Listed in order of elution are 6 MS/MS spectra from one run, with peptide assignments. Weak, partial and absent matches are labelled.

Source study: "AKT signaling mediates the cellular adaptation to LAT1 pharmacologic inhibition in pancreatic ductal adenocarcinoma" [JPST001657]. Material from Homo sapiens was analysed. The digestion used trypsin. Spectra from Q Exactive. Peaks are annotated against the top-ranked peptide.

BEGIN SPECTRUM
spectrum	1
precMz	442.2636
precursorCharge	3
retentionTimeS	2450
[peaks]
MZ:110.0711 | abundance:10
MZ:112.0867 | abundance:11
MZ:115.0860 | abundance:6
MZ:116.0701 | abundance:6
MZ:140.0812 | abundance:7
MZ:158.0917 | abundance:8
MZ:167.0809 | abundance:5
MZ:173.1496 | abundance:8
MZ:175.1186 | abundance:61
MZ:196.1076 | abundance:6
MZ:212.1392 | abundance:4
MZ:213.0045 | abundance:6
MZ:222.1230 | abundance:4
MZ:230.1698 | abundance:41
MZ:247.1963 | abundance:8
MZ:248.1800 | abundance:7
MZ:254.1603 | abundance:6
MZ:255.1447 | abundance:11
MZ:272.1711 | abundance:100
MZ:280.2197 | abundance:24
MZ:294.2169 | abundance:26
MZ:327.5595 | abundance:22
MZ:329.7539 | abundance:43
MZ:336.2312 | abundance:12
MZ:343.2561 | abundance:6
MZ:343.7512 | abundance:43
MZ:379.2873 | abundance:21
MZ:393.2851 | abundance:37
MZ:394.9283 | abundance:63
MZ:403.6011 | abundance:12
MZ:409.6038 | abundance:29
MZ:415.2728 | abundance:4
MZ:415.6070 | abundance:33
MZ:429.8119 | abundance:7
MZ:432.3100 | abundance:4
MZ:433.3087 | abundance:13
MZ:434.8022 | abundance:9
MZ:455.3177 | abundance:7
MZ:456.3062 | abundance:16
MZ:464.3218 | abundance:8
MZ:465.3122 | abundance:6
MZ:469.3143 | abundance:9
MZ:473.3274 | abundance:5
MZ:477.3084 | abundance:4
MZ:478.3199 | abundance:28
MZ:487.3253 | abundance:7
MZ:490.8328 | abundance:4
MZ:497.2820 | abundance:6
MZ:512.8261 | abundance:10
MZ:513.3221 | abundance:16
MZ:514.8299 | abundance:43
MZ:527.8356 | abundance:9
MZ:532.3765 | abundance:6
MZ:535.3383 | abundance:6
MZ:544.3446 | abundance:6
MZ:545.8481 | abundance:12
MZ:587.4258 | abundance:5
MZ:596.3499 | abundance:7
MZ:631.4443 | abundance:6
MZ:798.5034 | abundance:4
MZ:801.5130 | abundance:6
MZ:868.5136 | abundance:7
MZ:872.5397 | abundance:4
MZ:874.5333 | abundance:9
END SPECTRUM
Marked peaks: imm R-NH3 (112.0867), y1-NH3 (158.0917), y1 (175.1186), whole tag (230.1698), y2-H2O (254.1603), y2-NH3 (255.1447), y2 (272.1711), b1^2 (294.2169), b2^2 (343.7512), b3^2 (393.2851), parent-H3PO4^3 (409.6038), b4-H2O^2 (434.8022), b5-H3PO4^2 (478.3199), b1 (587.4258)
Ranked matches:
  [TMT6plex]-K[TMT6plex]VVTS[Phospho]PR - 0.85
  [TMT6plex]-K[TMT6plex]VVT[Phospho]SPR - 0.10
Residues the ladder does not order: T4-S5

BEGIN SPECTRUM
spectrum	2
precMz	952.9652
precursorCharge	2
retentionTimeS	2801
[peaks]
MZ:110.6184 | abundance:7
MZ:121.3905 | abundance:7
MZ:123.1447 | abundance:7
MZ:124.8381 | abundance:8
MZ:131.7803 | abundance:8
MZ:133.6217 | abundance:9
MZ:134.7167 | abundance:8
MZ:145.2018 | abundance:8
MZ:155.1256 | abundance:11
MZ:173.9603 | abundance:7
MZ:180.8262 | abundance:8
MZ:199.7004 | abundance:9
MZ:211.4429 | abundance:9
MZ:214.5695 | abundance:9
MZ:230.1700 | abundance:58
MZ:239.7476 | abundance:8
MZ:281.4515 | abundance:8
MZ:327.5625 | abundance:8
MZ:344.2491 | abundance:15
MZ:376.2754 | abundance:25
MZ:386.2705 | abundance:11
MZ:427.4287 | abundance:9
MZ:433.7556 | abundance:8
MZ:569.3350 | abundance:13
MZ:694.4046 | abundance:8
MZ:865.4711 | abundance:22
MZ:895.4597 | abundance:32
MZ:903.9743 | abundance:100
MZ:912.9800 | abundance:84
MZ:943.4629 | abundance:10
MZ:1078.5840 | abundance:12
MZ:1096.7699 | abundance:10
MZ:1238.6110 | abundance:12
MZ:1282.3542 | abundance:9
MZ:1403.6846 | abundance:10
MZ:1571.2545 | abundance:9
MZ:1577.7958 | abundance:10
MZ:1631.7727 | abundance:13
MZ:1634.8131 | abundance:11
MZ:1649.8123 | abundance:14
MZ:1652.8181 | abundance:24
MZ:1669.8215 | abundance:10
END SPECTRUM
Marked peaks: whole tag (230.1700), y1 (376.2754), b1 (386.2705), b3-H3PO4 (569.3350), y5 (694.4046), y8 (865.4711), parent-H3PO4^2 (903.9743), y10 (1078.5840), y11 (1238.6110)
Ranked matches:
  [TMT6plex]-RNS[Phospho]C[Carbamidomethyl]NVGGGGGGFK[TMT6plex] - 0.90
Residues the ladder does not order: N2-S3, N5-V6, G10-F13

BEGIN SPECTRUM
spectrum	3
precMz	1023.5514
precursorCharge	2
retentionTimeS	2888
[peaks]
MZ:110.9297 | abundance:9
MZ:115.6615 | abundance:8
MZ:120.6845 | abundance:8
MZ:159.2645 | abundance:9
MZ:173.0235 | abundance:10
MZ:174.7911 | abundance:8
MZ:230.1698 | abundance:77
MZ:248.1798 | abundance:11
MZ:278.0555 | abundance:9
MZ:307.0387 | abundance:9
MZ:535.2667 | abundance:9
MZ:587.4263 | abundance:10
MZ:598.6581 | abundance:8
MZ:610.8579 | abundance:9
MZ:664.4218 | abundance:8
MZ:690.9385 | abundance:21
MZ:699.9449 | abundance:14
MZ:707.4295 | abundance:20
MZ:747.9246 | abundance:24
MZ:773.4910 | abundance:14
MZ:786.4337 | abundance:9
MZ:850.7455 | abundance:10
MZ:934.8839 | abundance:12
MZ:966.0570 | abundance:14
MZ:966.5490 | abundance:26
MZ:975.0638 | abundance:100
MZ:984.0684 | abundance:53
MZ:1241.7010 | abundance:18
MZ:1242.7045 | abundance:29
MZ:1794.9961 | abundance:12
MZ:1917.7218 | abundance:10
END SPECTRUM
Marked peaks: whole tag (230.1698), b1 (587.4263), y4 (707.4295), b3 (773.4910), b7-H3PO4 (1241.7010)
Ranked matches:
  [TMT6plex]-K[TMT6plex]ADRDQS[Phospho]PFSK[TMT6plex] - 0.90
Residues the ladder does not order: A2-D3, R4-S7, P8-K11

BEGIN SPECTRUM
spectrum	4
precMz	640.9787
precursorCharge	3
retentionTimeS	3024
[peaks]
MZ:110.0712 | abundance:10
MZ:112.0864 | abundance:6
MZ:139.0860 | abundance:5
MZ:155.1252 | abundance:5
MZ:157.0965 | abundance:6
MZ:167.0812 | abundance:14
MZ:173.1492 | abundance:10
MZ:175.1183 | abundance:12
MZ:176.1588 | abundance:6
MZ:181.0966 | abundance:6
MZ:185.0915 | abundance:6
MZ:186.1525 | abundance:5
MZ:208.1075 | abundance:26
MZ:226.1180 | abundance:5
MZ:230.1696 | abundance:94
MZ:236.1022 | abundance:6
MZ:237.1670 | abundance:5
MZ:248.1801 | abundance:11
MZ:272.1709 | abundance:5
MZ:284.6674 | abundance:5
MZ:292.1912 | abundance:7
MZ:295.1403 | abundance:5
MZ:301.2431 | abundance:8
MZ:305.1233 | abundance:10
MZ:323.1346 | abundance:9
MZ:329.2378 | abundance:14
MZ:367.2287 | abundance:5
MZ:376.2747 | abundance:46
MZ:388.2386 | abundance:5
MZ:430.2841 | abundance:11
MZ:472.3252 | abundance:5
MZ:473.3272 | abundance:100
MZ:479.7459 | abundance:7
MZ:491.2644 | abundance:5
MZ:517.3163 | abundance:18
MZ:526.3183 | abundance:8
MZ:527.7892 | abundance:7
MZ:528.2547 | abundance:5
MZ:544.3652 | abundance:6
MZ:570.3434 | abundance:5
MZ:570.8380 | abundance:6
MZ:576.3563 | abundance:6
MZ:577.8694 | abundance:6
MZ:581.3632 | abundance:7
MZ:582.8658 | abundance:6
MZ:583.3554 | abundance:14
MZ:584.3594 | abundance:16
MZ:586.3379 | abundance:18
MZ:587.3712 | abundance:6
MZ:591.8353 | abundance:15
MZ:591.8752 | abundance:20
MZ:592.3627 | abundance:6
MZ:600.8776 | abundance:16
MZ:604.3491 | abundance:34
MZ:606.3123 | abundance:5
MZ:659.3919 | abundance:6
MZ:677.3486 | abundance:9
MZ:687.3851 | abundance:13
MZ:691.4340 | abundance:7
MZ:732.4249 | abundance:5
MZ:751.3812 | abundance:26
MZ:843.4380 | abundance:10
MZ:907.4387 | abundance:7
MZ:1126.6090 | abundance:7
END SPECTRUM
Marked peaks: whole tag (230.1696), y2^2 (237.1670), a1 (301.2431), b1 (329.2378), y1 (376.2747), b2 (430.2841), y2 (473.3272), b3 (517.3163), a4 (576.3563), y3-NH3 (584.3594), b4-H2O (586.3379), b4 (604.3491), b5-CH4SO (687.3851), y4 (732.4249), b5 (751.3812), b7-H3PO4 (907.4387)
Ranked matches:
  [TMT6plex]-VTSSM[Oxidation]SS[Phospho]PSMQPK[TMT6plex] - 0.75
  [TMT6plex]-VTSSM[Oxidation]SSPS[Phospho]MQPK[TMT6plex] - 0.15
  [TMT6plex]-VTSSM[Oxidation]S[Phospho]SPSMQPK[TMT6plex] - 0.10

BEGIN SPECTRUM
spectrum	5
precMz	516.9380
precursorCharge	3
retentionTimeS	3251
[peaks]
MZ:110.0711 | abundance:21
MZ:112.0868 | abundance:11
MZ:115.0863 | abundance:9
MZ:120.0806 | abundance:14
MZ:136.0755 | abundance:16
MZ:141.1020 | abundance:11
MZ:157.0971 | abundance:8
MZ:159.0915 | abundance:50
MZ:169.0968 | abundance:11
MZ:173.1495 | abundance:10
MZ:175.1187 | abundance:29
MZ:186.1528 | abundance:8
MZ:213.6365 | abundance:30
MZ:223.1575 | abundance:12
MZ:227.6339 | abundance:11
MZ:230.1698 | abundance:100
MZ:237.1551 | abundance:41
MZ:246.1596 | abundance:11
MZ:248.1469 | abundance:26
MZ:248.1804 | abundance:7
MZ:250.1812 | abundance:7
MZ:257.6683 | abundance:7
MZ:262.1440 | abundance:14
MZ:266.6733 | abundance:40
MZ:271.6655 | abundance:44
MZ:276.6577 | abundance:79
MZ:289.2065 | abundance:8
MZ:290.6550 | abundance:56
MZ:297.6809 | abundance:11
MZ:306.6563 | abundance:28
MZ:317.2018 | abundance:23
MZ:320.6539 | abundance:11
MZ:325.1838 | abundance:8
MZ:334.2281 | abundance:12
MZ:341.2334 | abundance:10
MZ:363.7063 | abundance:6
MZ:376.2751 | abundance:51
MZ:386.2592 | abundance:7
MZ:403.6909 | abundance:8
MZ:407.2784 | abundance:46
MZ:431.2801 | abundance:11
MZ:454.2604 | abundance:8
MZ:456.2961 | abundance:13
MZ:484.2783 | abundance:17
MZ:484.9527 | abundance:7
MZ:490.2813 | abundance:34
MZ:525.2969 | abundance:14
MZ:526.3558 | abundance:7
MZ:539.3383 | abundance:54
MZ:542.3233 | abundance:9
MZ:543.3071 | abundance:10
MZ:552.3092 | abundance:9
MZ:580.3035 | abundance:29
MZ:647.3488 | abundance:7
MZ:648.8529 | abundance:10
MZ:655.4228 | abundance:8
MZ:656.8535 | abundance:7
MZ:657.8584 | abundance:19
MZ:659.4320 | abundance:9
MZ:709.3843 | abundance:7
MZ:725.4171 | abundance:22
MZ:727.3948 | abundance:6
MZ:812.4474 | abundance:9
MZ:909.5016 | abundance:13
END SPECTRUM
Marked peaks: imm R-NH3 (112.0868), imm Y (136.0755), imm W (159.0915), whole tag (230.1698), b2^2 (237.1551), b3-H3PO4^2 (271.6655), a1 (289.2065), b1 (317.2018), b3^2 (320.6539), b5-H3PO4^2 (363.7063), y1 (376.2751), b5-H2O^2 (403.6909), parent-H3PO4^3 (484.2783), y2 (539.3383), b3-H3PO4 (542.3233), y3 (725.4171), y4 (812.4474), y5 (909.5016)
Ranked matches:
  [TMT6plex]-SRS[Phospho]PSWYK[TMT6plex] - 0.99
Residues the ladder does not order: none

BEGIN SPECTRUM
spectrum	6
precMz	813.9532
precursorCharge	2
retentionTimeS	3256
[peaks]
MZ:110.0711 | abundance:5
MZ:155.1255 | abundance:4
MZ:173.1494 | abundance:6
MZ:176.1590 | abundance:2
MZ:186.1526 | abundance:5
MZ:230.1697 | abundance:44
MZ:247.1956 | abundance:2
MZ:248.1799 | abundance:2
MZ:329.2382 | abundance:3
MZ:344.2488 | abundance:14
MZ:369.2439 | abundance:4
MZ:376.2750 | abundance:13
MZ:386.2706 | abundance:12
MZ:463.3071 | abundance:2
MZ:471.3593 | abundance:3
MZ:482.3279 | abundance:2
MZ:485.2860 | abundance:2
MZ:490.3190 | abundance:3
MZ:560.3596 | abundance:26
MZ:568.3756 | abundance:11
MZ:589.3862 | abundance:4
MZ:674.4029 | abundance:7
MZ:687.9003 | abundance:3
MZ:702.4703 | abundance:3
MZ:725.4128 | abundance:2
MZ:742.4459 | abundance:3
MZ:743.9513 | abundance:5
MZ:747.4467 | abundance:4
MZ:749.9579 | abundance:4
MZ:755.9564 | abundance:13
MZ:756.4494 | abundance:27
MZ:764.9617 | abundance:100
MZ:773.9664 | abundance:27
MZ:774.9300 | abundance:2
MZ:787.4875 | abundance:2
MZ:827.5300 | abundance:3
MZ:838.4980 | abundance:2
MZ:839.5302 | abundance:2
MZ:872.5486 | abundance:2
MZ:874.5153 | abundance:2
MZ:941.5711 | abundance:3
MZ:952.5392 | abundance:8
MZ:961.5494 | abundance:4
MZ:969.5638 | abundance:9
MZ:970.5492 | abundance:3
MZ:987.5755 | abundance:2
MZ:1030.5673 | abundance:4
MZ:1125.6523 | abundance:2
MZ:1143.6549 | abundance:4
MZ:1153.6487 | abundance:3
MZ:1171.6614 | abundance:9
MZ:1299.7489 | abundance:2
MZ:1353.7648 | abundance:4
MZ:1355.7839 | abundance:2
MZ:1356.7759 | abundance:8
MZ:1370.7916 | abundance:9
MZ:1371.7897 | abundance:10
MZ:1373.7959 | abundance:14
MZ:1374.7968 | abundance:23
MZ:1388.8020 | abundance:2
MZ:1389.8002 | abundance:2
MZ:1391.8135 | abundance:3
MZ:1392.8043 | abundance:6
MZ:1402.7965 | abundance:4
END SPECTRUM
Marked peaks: whole tag (230.1697), y1 (376.2750), b1 (386.2706), y2 (463.3071), a2 (471.3593), b2-NH3 (482.3279), b7-H3PO4^2 (485.2860), y3 (560.3596), b3-H3PO4 (568.3756), y4 (674.4029), b5-H3PO4 (742.4459), parent-H3PO4^2 (764.9617), y5 (787.4875), y6 (874.5153), y7 (961.5494), b7-H3PO4 (969.5638), y8-H3PO4 (1030.5673), y9-H3PO4 (1143.6549), b9-H3PO4 (1153.6487)
Ranked matches:
  [TMT6plex]-RLS[Phospho]SSLNPSK[TMT6plex] - 0.95
Residues the ladder does not order: L2-S3